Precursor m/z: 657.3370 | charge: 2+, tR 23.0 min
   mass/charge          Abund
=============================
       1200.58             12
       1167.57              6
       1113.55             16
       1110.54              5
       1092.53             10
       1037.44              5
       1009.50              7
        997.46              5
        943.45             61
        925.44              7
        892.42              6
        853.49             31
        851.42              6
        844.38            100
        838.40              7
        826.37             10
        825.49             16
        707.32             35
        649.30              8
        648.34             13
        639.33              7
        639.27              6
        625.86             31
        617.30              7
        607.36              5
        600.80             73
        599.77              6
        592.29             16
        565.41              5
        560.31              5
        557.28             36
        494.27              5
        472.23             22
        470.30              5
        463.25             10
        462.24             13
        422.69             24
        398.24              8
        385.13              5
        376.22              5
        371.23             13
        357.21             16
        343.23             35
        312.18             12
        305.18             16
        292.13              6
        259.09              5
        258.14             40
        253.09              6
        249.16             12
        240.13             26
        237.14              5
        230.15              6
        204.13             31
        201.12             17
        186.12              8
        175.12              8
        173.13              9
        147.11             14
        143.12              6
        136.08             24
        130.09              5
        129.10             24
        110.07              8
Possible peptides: {"ISGIVHDESATGK": "99%"}
Intensity explained: 76%; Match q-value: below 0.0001; Measured neutral mass: 1312.659 Da
Explained peaks: y1 147.11, y2 204.13, y3 305.18, y4 376.22, y5 463.25, y6 592.29, y7 707.32, y8 844.38, y8 2+ 422.69, y9 943.45, y9 2+ 472.23, y11 1113.55, y11 2+ 557.28, y12 1200.58, y12 2+ 600.80, b2 201.12, b3 258.14, b4 371.23, b5 470.30, b6 607.36, b8 851.42, b10 1009.50, b11 1110.54, b12 1167.57, y1-H2O 129.10, y1-NH3 130.09, y2-H2O 186.12, y8-H2O 826.37, y9-H2O 925.44, b3-H2O 240.13, b11-H2O 1092.53, a2 173.13, a3 230.15, a4 343.23, precursor-H2O 2+ 648.34, int VH 237.14, int HD 253.09, int SGIV 357.21, Imm-H 110.07

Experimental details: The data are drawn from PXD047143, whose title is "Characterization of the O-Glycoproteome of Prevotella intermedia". Sample origin: Prevotella intermedia ATCC 25611 = DSM 20706. Conditions of this sample: strain: ATCC 25611. The proteins had been digested by trypsin. Instrument of acquisition: Orbitrap Fusion Lumos.